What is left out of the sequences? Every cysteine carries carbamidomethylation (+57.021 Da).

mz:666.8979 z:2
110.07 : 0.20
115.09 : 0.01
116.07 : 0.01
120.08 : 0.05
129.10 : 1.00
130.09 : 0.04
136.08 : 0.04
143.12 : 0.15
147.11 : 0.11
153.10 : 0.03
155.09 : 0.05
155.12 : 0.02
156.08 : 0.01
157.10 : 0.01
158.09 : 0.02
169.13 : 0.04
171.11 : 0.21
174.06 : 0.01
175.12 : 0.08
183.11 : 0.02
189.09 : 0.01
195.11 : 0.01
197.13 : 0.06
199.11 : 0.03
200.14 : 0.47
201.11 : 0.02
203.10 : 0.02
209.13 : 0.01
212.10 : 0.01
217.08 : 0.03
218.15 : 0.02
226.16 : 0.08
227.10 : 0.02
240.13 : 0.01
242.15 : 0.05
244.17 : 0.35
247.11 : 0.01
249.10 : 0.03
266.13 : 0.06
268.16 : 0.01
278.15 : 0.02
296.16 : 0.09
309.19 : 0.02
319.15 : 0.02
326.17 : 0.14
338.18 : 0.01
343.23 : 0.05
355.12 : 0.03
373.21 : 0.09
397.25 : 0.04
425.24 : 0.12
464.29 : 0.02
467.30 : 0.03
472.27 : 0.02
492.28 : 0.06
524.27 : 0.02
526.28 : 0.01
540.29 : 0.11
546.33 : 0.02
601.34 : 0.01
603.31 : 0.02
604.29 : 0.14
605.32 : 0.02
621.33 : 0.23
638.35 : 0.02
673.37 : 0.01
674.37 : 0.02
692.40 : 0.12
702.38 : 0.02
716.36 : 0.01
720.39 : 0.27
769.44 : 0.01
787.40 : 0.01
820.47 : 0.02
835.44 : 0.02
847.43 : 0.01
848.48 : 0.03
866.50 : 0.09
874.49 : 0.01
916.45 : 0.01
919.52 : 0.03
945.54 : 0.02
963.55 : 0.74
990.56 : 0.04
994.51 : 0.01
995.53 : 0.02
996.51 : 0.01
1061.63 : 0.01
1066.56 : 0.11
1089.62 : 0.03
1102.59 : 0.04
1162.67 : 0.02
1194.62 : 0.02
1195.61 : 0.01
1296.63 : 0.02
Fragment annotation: y1 147.11, y2 244.17, y3 343.23, y4 472.27, y7 769.44, y8 866.50, y9 963.55, y10++ 546.33, b2 171.11, b3 242.15, b5 467.30, b10 990.56, b11 1089.62, y1-H2O 129.10, y1-NH3 130.09, y2-H2O 226.16, y8-NH3++ 425.24, y9-H2O 945.54, b2-H2O 153.10, a2 143.12, internal-PPT-H2O 278.15, internal-PPT 296.16, internal-PVE 326.17, internal-PPTPV 492.28, internal-PTPVE 524.27, internal-PPTPVE 621.33
Best candidate: AVAKPPTPVEVPK, probability 0.99
Elemental formula: C62H105N15O17
Precursor mass error: -0.0 ppm
Matched intensity: 57%
Source protein: Ribosome-binding protein 1 isoform X1 (LOC118275350, A0A9R0DQW3)
Organism: Spodoptera frugiperda

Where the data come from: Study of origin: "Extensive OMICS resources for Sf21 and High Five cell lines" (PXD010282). Species in the dataset: Spodoptera frugiperda and Trichoplusia ni. Recorded for this sample: strain: Sf21; material: cells; extract: tryptic peptides, high pH reversed-phase prefractionated; method: MaxQuant Andromeda peak list, HCD FTMS. Cleaved with trypsin. Multiply charged fragments may be listed at their singly charged m/z, since the data were charge-deconvoluted.